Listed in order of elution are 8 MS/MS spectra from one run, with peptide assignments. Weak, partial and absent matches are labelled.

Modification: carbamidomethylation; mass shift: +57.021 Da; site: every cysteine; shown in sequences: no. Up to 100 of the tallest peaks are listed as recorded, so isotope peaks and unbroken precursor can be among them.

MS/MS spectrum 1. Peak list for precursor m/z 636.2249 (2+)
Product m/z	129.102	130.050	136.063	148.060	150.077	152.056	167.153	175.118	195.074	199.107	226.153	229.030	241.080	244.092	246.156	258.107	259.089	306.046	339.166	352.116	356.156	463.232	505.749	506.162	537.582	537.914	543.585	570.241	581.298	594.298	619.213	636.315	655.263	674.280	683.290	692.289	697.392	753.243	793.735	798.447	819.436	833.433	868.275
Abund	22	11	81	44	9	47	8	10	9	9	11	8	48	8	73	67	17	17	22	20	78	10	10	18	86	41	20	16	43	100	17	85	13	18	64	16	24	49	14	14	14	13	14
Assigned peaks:
ion	m/z
y1 +E	148.06
b2 +TP	199.11
b7	753.24
b8 +D	868.28
y1-H2O	130.05
y2-H2O	258.11
y2-NH3	259.09
b4-H3PO4	339.17
b5-H2O	506.16
b7-H3PO4	655.26
Possible sequences:
1. TPS[Phospho]ASNDDQQE (toss-up)
2. T[Phospho]PSASNDDQQE (long shot)
3. TPSAS[Phospho]NDDQQE (long shot)
Positional isomers that this scan does not fully resolve.
Organism: Homo sapiens

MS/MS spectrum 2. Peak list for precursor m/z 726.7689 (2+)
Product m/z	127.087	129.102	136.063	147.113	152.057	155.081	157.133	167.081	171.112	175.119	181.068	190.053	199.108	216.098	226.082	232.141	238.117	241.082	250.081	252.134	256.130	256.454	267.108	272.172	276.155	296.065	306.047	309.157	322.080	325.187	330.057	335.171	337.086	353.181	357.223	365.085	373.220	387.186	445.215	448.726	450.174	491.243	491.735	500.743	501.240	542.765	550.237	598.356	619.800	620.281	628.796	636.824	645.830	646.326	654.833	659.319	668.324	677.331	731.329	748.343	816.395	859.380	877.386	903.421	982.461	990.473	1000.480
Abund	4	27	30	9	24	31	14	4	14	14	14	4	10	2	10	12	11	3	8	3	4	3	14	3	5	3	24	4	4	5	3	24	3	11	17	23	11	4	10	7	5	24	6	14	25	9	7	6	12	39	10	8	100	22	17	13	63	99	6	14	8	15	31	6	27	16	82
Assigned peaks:
ion	m/z
y1 +K	147.11
y2 +E	276.16
y4 +SQ	491.24
y5 +E	620.28
y6 +Q	748.34
y7 +E	877.39
y8 +I	990.47
b2 +S[Phospho]Q	296.07
y1-H2O	129.10
y3-NH3	387.19
y6-NH3	731.33
y7-H2O	859.38
b3-H3PO4	365.09
Possible sequences:
1. S[Phospho]QS[Phospho]IEQESQEK (near certain)
PTMs: phosphorylation on S1 and phosphorylation on S3
Calculated mass: 1451.5219 Da
Organism: Homo sapiens
Residues whose order the peaks leave open: S1-Q2, S8-Q9

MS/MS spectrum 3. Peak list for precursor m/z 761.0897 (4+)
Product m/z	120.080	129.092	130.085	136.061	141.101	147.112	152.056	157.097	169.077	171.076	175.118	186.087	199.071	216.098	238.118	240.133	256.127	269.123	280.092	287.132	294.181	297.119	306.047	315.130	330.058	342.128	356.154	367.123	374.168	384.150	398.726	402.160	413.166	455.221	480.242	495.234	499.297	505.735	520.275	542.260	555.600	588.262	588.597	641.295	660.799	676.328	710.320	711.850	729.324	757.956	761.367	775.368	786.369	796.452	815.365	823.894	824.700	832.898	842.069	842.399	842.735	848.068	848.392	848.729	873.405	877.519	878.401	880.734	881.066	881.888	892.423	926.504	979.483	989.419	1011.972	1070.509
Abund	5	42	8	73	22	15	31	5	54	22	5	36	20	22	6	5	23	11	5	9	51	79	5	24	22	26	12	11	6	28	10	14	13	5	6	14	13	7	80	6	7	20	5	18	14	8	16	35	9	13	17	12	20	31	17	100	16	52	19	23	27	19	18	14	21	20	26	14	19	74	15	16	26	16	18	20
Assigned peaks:
ion	m/z
y1 +K	147.11
y2 +F	294.18
y4 +PE	520.28
y16^2+	881.89
y16^3+	588.26
y19^3+ +TQH	710.32
y20^3+ +G	729.32
y23^3+ +SQA	824.70
y25^3+ +PA	880.73
b3 +EGQ	315.13
b4 +S	402.16
y1-NH3	130.09
y6-H3PO4	676.33
y16-H3PO4^2+	832.90
b3-H2O	297.12
b4-H2O	384.15
a3	287.13
a4	374.17
internal SPA-H2O	238.12
internal SPA	256.13
internal PASQA	455.22
imm. F	120.08
y16^3+ isotope	588.60
y25^3+ isotope	881.07
Possible sequences:
1. EGQSPASQAGTQHPPAQATAHSQSS[Phospho]PEFK (toss-up)
2. EGQSPASQAGTQHPPAQATAHSQS[Phospho]SPEFK (long shot)
3. EGQSPASQAGTQHPPAQAT[Phospho]AHSQSSPEFK (long shot)
4. EGQSPASQAGTQHPPAQATAHS[Phospho]QSSPEFK (long shot)
Positional isomers that this scan does not fully resolve.
Organism: Homo sapiens

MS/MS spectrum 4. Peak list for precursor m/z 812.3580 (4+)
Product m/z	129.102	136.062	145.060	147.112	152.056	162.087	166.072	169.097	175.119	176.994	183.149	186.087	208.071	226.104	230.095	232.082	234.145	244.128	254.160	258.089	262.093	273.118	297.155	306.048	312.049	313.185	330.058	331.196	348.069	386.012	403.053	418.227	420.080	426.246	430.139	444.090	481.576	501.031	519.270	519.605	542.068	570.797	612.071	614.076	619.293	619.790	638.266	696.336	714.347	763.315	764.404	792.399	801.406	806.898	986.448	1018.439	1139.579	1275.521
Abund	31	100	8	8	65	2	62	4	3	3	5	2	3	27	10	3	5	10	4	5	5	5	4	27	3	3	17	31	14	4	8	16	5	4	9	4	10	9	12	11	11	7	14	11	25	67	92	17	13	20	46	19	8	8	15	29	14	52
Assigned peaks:
ion	m/z
y1 +K	147.11
y2 +S	234.15
y3 +P	331.20
y4 +S	418.23
y10	1018.44
y12 +PC	1275.52
y12^2+	638.27
b2 +KD	244.13
b19^2+	986.45
y1-H2O	129.10
b3-H2O^2+	162.09
b14-H3PO4^2+	696.34
b16-H3PO4^2+	801.41
a3	313.19
internal SGQ	273.12
internal PCGD	430.14
Possible sequences:
1. KDPAFGGKHEAPSS[Phospho]PISGQPCGDDQNASPSK (likely)
2. KDPAFGGKHEAPS[Phospho]SPISGQPCGDDQNASPSK (long shot)
Positional isomers that this scan does not fully resolve.
Organism: Homo sapiens

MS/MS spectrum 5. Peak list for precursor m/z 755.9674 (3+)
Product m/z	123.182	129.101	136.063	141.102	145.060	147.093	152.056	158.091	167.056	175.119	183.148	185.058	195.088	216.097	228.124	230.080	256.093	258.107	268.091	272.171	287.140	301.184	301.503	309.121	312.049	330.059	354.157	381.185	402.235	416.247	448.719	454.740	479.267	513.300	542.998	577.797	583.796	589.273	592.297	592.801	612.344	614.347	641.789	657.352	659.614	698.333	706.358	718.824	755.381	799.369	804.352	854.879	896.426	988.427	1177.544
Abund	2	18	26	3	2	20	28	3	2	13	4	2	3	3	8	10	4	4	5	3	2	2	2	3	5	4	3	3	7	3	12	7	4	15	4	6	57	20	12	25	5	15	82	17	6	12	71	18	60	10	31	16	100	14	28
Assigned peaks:
ion	m/z
y1 +R	175.12
y5	698.33
y6 +T	799.37
y7 +P	896.43
y7^2+	448.72
y10 +SGH	1177.54
y10^2+	589.27
y12^2+ +CV	718.82
y14^2+ +GN	804.35
y15^2+ +T	854.88
y1-NH3	158.09
b3-H3PO4	258.11
internal VSGH	381.19
Possible sequences:
1. SS[Phospho]TSDTGNCVSGHPTMTQYR (long shot)
2. S[Phospho]STSDTGNCVSGHPTMTQYR (long shot)
3. SSTS[Phospho]DTGNCVSGHPTMTQYR (long shot)
4. SST[Phospho]SDTGNCVSGHPTMTQYR (long shot)
Positional isomers that this scan does not fully resolve.
Organism: Homo sapiens

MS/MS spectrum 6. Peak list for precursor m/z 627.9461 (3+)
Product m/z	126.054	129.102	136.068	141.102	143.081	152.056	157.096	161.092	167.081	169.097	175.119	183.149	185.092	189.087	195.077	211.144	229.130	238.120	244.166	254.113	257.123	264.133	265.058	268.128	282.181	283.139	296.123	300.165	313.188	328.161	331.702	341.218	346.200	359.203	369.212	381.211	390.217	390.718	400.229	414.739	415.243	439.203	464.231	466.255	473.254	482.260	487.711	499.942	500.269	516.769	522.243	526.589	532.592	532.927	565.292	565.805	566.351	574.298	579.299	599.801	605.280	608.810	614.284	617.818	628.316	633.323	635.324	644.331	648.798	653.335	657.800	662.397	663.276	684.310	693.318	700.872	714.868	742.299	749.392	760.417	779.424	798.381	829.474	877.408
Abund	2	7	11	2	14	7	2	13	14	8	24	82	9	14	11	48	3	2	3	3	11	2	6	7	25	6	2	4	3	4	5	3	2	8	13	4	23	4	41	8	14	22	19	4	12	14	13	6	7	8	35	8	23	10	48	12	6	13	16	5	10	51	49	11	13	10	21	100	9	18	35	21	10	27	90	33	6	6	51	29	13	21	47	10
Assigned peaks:
ion	m/z
y1 +R	175.12
y3 +PQ	400.23
y7	877.41
y7^2+	439.20
y11^2+	663.28
y13^2+ +AS	742.30
b2 +ST	189.09
y7-H3PO4	779.42
y7-H3PO4^2+	390.22
y9-H3PO4^2+	522.24
y11-H3PO4^2+	614.28
y12-H3PO4^2+	657.80
y13-H3PO4^2+	693.32
y15-H3PO4^2+	798.38
b3-H2O	268.13
b4-H2O	381.21
a2	161.09
internal PLA	282.18
internal PLAS	369.21
y7-H3PO4^2+ isotope	390.72
Possible sequences:
1. STPLASPSPS[Phospho]PGRS[Phospho]PQR (toss-up)
2. STPLASPS[Phospho]PSPGRS[Phospho]PQR (toss-up)
Positional isomers that this scan does not fully resolve.
Organism: Homo sapiens

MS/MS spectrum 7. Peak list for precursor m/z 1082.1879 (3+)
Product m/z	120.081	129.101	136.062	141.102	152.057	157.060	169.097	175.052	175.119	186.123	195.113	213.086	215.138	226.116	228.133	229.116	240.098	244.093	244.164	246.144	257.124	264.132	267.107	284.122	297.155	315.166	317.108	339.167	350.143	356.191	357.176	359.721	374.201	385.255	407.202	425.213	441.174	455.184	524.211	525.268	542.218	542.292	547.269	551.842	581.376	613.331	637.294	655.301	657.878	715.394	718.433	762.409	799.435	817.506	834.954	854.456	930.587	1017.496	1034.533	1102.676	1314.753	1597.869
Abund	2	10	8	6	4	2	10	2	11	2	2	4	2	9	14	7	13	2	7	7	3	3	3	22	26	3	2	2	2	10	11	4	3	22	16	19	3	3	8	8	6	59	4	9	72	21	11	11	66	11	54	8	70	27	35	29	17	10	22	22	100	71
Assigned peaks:
ion	m/z
y1 +R	175.12
y3 +PI	385.26
y5 +PV	581.38
y6 +H	718.43
y6^2+	359.72
y7 +V	817.51
y8 +I	930.59
y10 +TA	1102.68
y10^2+	551.84
y12 +PD	1314.75
y12^2+	657.88
y13^2+ +D	715.39
y15 +PA	1597.87
y15^2+	799.44
y16^2+ +A	834.95
b2-H2O	157.06
b3-H2O	244.09
internal AP-CO	141.10
internal AP	169.10
internal DP	213.09
internal LT	215.14
internal NI	228.13
internal PAD	284.12
internal SNI-H2O	297.16
internal SNI	315.17
internal DSN	317.11
internal QT[Phospho]LT	524.21
imm. F	120.08
Possible sequences:
1. SSSSQT[Phospho]LTQFDSNIAPADPDTAIVHPVPIR (long shot)
2. SSSS[Phospho]QTLTQFDSNIAPADPDTAIVHPVPIR (long shot)
3. S[Phospho]SSSQTLTQFDSNIAPADPDTAIVHPVPIR (long shot)
4. SS[Phospho]SSQTLTQFDSNIAPADPDTAIVHPVPIR (long shot)
Positional isomers that this scan does not fully resolve.

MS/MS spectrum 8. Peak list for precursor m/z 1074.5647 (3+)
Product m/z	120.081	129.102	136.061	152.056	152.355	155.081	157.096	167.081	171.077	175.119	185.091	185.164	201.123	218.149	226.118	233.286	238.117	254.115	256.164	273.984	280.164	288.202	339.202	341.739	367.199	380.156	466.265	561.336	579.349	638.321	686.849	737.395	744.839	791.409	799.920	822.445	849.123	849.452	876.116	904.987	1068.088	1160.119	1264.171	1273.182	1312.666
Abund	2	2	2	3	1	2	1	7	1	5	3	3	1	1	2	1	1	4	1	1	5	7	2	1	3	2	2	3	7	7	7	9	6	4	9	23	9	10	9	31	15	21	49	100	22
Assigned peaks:
ion	m/z
y1 +R	175.12
y2 +L	288.20
y7	822.45
y16^2+	799.92
y18^2+ +PL	904.99
y22^2+	1068.09
y28^2+	1273.18
b3 +VLS[Phospho]	380.16
y16-NH3^2+	791.41
y28-H2O^2+	1264.17
b5-H3PO4	466.27
b6-H3PO4	579.35
a2	185.16
internal PG	155.08
internal PS-CO	157.10
internal PS-H2O	167.08
internal PS	185.09
internal SL	201.12
internal PGA	226.12
internal LPGA	339.20
Possible sequences:
1. VLS[Phospho]PSLPGAGGAGGLVPLPGAPGGRPSPPNPELR (very likely)
PTMs: phosphorylation on S3
Calculated mass: 3220.6758 Da
Organism: Homo sapiens
Residues whose order the peaks leave open: V1-S3, P4-L6, P7-A12, G13-V16, P17-L18, P19-S27, P28-E32

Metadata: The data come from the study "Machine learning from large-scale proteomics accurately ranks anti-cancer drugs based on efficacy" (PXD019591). Sample from Homo sapiens. Experimental condition: material: cancer cell line. The protease here was trypsin. Tandem mass spectra were obtained on Q Exactive Plus.